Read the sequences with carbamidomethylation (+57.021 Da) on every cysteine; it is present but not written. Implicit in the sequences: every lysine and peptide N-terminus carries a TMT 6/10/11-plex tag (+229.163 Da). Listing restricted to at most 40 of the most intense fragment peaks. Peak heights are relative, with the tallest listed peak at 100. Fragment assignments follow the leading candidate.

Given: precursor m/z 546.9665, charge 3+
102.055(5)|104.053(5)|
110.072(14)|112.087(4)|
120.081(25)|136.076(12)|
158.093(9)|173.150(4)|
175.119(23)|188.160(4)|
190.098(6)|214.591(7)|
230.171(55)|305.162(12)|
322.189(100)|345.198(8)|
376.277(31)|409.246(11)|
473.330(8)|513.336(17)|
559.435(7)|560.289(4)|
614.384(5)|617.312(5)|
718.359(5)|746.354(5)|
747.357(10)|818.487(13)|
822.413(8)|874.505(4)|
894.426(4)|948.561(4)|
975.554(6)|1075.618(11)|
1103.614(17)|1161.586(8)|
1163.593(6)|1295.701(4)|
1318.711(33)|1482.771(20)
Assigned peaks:
y2: 322.189
tag ion: 230.171
F immonium: 120.081
y1: 175.119
b6: 1103.614
y2-NH3: 305.162
a6: 1075.618
b3^2: 409.246
y1-NH3: 158.093
y7: 822.413
b1: 345.198
b5: 975.554
b4: 874.505
R-NH3 immonium: 112.087
Peptide candidates:
- DKDGTQVDFR | almost certain
Elemental formula: C65[13C]8H117N17[15N]2O23
Precursor error: -0.1 ppm
Protein: RNA-binding protein 6 (RBM6, P78332)
Residues: 227-236
Observed mass: 1637.878 Da
Residues whose order the peaks leave open: K2-D3, V7-D8

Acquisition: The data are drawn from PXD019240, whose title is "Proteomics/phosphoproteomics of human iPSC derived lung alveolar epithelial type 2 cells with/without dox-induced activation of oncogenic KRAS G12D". Organism(s): Homo sapiens. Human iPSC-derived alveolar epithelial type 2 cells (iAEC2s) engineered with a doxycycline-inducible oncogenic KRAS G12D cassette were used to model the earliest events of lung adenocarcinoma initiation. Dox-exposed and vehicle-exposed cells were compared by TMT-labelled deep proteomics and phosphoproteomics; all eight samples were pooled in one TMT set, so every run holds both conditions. The sample: strain: iPSC line with NKX2-1 GFP and SFTPC tdTomato reporters; material: iPSC-derived alveolar epithelial type 2 cells; genotype: doxycycline-inducible KRAS G12D in AAVS1; extract: whole proteome; tmt mix: doxycycline vs vehicle. The digestion used trypsin. Note that the instrument was Q Exactive HF-X. Peaks come from MaxQuant's processed lists, in which most multiply charged fragments are given as 1+.